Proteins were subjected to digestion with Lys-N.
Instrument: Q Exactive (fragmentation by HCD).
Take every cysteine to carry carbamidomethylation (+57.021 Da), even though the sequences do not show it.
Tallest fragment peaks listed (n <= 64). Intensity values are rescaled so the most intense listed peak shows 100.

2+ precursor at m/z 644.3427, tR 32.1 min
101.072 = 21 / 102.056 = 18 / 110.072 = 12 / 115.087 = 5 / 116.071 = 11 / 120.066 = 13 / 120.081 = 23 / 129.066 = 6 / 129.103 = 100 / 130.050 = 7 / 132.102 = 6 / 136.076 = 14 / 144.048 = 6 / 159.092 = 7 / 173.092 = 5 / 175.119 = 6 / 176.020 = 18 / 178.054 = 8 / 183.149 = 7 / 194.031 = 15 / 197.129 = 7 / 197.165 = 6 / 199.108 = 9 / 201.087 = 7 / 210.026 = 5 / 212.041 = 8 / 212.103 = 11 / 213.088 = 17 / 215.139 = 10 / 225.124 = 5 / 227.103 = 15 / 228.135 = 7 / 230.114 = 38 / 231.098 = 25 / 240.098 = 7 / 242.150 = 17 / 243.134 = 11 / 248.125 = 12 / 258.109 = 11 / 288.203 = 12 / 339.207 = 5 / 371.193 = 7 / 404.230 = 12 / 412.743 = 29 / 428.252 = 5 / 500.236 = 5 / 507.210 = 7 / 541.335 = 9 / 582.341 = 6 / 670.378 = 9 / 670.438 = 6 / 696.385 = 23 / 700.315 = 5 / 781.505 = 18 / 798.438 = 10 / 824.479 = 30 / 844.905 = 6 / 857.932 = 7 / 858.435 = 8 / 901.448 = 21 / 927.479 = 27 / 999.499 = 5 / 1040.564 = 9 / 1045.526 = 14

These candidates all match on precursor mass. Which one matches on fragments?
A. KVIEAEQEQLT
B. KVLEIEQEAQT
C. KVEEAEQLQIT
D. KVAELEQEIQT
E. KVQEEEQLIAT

Candidate D, KVAELEQEIQT. Matched b and y fragment ions: 5 for A, 3 for B, 2 for C, 8 for D and 1 for E.

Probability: 0.99
Explained peaks:
m/z 101.072: imm. Q
m/z 102.056: y1-H2O
m/z 120.066: y1
m/z 230.114: y2-H2O
m/z 231.098: y2-NH3
m/z 248.125: y2
m/z 371.193: internal-LEQ
m/z 428.252: b4
m/z 500.236: internal-ELEQ
m/z 541.335: b5
m/z 670.378: b6
m/z 798.438: b7
m/z 927.479: b8
m/z 1040.564: b9